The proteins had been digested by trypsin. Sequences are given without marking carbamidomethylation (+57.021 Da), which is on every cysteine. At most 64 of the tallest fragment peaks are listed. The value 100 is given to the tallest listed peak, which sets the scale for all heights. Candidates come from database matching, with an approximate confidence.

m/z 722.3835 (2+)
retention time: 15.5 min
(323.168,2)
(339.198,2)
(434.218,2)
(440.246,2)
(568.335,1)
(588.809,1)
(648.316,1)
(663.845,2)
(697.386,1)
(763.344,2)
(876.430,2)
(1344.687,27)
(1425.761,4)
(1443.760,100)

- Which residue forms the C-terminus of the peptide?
  K, that is, lysine.

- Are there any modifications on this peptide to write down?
  No modification to report.

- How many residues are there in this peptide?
  Number of residues: 14.

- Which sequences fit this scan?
  VPAATKIDVDETGK (high, 99%)

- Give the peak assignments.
  parent (1443.760), y13 (1344.687), y8 (876.430), y4 (434.218), b4 (339.198), y13-H2O²⁺ (663.845), y7 (763.344), b5 (440.246), y11²⁺ (588.809), b6 (568.335), y6 (648.316)

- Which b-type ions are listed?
  b4, b5 and b6.

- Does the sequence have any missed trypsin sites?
  Cleavage was missed after K6, for a total of 1.

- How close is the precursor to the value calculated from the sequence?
  Expected m/z 722.3881; deviation -6.4 ppm.

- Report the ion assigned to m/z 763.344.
  Peak m/z 763.344 -> y7: the last 7 residues (DVDETGK), charge 1+.